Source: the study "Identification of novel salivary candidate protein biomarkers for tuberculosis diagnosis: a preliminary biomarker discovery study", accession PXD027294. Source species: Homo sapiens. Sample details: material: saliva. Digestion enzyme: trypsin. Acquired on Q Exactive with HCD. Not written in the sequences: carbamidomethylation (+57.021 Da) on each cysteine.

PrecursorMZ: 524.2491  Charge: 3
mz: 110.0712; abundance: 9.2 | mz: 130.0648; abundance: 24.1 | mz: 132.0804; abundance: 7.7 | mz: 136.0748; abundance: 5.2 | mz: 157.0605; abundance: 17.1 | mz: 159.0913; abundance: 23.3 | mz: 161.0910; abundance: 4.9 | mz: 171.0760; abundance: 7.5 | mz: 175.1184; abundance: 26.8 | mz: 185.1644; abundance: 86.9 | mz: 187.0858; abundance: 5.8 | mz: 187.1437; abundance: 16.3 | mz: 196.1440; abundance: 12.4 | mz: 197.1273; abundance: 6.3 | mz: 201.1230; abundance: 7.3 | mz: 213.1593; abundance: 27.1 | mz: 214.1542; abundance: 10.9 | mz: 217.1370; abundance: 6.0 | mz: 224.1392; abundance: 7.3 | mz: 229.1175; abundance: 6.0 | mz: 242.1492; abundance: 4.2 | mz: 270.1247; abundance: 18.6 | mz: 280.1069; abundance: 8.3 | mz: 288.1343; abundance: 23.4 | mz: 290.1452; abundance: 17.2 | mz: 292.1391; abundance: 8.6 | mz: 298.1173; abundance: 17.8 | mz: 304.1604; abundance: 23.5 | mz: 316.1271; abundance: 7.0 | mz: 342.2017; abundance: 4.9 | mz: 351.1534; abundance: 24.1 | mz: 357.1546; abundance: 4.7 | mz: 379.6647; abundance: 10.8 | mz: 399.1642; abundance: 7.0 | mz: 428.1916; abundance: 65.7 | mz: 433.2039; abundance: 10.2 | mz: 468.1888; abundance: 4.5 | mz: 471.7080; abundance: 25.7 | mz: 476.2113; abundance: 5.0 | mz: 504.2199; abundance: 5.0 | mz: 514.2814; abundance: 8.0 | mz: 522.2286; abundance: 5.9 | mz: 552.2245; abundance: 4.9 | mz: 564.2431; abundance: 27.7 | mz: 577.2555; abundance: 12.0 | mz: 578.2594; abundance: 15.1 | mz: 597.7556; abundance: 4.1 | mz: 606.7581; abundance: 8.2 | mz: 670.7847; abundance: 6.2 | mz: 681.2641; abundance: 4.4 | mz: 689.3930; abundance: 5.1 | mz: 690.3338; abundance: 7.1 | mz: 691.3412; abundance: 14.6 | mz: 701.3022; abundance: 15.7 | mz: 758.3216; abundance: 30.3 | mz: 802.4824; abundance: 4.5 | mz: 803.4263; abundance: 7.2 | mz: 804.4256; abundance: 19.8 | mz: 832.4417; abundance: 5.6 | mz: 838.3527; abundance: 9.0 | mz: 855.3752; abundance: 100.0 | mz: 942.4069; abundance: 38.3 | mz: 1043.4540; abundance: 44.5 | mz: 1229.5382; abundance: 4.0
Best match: LVEWTSPGHMEER - high, 99%
Mods: none; Formula: C68H103N19O22S; Precursor mass error: +0.6 ppm; Source protein: Serpin B13 (SERPINB13, Q9UIV8); Protein positions: 267-279; Residues the ladder does not order: L1-V2
Marked peaks: Imm-H (110.0712), Imm-W (159.0913), y(1) (175.1184), a(2) (185.1644), internal VE-28 (201.1230), b(2) (213.1593), internal VE (229.1175), internal WT-18 (270.1247), internal WT (288.1343), internal PGH (292.1391), internal EW-18 (298.1173), y(2) (304.1604), internal EW (316.1271), b(3) (342.2017), y(5)^2 (351.1534), y(6)^2 (379.6647), y(7)^2 (428.1916), y(3) (433.2039), y(8)^2 (471.7080), y(9)^2 (522.2286), internal PGHME (552.2245), y(4) (564.2431), y(10)-17^2 (606.7581), y(11)-18^2 (670.7847), internal PGHMEE (681.2641), y(5) (701.3022), y(6) (758.3216), y(7)-17 (838.3527), y(7) (855.3752), y(8) (942.4069), y(9) (1043.4540), y(10) (1229.5382)